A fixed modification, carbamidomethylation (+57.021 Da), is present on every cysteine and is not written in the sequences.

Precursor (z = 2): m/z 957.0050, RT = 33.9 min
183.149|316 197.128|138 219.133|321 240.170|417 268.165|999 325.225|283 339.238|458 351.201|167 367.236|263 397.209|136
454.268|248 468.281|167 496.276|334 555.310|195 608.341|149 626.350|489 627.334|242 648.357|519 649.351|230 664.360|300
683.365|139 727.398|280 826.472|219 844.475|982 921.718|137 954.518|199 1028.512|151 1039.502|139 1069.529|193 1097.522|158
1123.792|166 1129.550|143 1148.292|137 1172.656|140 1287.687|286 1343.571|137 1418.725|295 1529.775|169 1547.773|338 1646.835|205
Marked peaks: 219.133 [y2]; 648.357 [y6]; 844.475 [y8]; 1172.656 [y11]; 268.165 [b3]; 367.236 [b4]; 496.276 [b5]; 1069.529 [b10]; 826.472 [y8-H2O]; 954.518 [y9-H2O]; 240.170 [a3]; 339.238 [a4]; 468.281 [a5]; 197.128 [PV internal]; 325.225 [PVK internal]; 454.268 [PVKE internal]; 555.310 [PVKET internal]; 626.350 [PVKETA internal]
Best candidate: GPIVEMNSIQPVKETATV, probability 0.90
Mods: none
Chemical formula: C83H141N21O28S
Calculated monoisotopic mass: 1911.9976 Da
Mass error: -1.1 ppm
Share of listed intensity explained: 60%
Cleavages seen: 7 of 17
Source protein: Solute carrier family 2, facilitated glucose transporter member 3 (SLC2A3, M3YZ73)
Protein positions: 480-497

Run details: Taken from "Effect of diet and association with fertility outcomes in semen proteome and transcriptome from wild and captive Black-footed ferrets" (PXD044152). The sample material stems from Mustela nigripes. Recorded for this sample: material: semen (pooled by diet group); method: C18 nanoLC 60 min, Orbitrap Exploris 480, data-dependent acquisition. The peptides come from proteins digested with trypsin.